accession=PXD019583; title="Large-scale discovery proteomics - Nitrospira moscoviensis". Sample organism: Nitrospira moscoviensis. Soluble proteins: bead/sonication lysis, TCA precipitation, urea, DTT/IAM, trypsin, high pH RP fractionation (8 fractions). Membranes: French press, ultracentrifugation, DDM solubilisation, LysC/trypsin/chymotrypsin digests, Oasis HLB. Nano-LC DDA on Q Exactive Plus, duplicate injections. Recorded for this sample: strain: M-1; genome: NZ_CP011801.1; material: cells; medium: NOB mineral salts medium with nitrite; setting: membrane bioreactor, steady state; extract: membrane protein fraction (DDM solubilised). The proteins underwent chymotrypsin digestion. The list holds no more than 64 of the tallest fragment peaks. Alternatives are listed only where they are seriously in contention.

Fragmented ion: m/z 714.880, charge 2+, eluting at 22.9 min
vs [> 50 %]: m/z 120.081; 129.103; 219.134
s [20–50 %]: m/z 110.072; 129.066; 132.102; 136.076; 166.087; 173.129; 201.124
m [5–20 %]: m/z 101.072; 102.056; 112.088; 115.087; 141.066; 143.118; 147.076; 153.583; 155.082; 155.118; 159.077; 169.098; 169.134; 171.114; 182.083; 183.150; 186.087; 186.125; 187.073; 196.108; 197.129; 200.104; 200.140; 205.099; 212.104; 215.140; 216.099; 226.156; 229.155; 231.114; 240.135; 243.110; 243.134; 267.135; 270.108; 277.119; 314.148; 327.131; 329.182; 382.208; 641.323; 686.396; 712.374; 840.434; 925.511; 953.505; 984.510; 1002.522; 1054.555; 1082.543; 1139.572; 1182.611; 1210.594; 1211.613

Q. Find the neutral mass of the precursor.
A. 1427.745 Da, calculated as (m/z − 1.00728) × 2.

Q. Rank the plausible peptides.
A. {"AGANLERAGLEGASL": 0.99}

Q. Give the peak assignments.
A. y1 at 132.102 | y2 at 219.134 | y10 at 1002.522 | b2 at 129.066 | b3 at 200.104 | b4 at 314.148 | b7 at 712.374 | b9 at 840.434 | b12 at 1139.572 | y2-H2O at 201.124 | y4-H2O at 329.182 | y10-H2O at 984.510 | a2 at 101.072 | internal GAS at 216.099 | internal GAN at 243.110 | E immonium at 102.056 | R-NH3 immonium at 112.088

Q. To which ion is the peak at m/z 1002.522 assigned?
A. The ion observed at m/z 1002.522 is y10. It represents the last 10 residues (ERAGLEGASL), charge 1+.

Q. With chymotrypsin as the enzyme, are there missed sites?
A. 2 in total, after L5 and L10.